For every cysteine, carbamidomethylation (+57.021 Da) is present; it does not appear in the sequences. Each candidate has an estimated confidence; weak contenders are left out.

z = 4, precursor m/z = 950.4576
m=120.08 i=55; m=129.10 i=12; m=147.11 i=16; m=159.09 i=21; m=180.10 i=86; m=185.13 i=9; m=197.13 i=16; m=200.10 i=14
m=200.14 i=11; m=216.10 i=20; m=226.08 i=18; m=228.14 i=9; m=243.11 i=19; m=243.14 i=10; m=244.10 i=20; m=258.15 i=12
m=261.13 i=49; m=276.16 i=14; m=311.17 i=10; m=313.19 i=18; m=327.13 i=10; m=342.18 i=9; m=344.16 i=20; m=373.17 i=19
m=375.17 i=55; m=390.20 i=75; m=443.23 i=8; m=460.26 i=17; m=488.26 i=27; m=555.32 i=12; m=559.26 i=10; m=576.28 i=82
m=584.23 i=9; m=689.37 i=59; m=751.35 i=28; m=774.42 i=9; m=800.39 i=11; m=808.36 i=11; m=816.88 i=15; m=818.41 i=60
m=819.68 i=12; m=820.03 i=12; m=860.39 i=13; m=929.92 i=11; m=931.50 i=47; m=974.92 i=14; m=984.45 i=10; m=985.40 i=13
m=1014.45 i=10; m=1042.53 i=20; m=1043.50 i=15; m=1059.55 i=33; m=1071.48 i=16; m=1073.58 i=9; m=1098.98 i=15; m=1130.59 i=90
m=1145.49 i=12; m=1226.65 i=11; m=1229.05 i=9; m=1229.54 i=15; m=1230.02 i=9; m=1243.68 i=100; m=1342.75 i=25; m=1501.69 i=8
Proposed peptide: LM[Oxidation]NLGCATGHPSFVMSCSFTNQVIAQLELWNEK (99%)
Molecular formula: C165H256N44O51S4
Monoisotopic mass: 3797.7674 Da
Bond coverage: 18 of 32
Order not fixed by the main ion series: L1-M2, G5-H10, P11-V14, C17-Q22
Ion assignments: 120.08 F immonium, 129.10 y1-18, 147.11 y1, 159.09 W immonium, 185.13 int(IA), 197.13 b2-64, 200.10 int(AQ), 200.14 int(NL-28), 216.10 int(TN), 228.14 int(NL), 243.11 int(NQ), 243.14 int(LE), 258.15 y2-18, 261.13 b2, 276.16 y2, 311.17 b3-64, 313.19 int(IAQ), 342.18 int(NQV), 344.16 int(TNQ), 373.17 y3-17, 375.17 b3, 390.20 y3, 443.23 int(TNQV), 460.26 a4, 488.26 b4, 559.26 y4-17, 576.28 y4, 689.37 y5, 751.35 b14^2, 800.39 y6-18, 808.36 b15-17^2, 816.88 b15^2, 818.41 y6, 860.39 b16^2, 931.50 y7, 974.92 b18-18^2, 1042.53 y8-17, 1059.55 y8, 1071.48 b10, 1098.98 b20-18^2, 1130.59 y9, 1226.65 y10-17, 1243.68 y10, 1342.75 y11, 1501.69 b14

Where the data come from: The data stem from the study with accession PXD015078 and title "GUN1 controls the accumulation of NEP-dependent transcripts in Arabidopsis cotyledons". Sample source (organism): Arabidopsis thaliana. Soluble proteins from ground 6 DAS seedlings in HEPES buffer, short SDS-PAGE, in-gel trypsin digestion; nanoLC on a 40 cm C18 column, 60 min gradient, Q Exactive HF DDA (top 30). Recorded for this sample: strain: Col-0; genotype: wild type; material: seedlings (cotyledons); treatment: none (no lincomycin); time: 6 days after sowing; extract: soluble protein fraction. The digestion used trypsin.